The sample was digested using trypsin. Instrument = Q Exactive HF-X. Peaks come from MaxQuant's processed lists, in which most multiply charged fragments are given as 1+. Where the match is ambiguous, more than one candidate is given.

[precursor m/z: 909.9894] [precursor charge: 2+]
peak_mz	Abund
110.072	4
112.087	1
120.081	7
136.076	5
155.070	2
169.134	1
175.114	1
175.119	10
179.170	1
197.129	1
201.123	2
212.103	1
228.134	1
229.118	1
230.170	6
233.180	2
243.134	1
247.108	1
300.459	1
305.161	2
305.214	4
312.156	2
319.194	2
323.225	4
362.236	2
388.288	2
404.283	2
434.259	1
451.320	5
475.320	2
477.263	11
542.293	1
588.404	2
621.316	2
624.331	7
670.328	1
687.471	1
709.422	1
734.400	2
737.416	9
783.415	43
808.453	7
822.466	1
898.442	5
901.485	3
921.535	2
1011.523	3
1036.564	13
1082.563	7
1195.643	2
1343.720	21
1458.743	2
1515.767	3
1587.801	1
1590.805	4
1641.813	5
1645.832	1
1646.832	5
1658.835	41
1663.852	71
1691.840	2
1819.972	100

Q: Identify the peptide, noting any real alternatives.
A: [TMTpro]-GDFIALDLGGSFFR
Est. probability: 99%

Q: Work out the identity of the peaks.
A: y7 (783.415); b7 (1036.564); b2 (477.263); y1 (175.119); b4 (737.416); F immonium (120.081); y10 (1082.563); b3 (624.331); b5 (808.453); y8 (898.442); whole tag (305.214); y9 (1011.523); y11 (1195.643); y2-NH3 (305.161); b1 (362.236); b6 (921.535); a4 (709.422); y6 (670.328); R-NH3 immonium (112.087); internal LGG (228.134)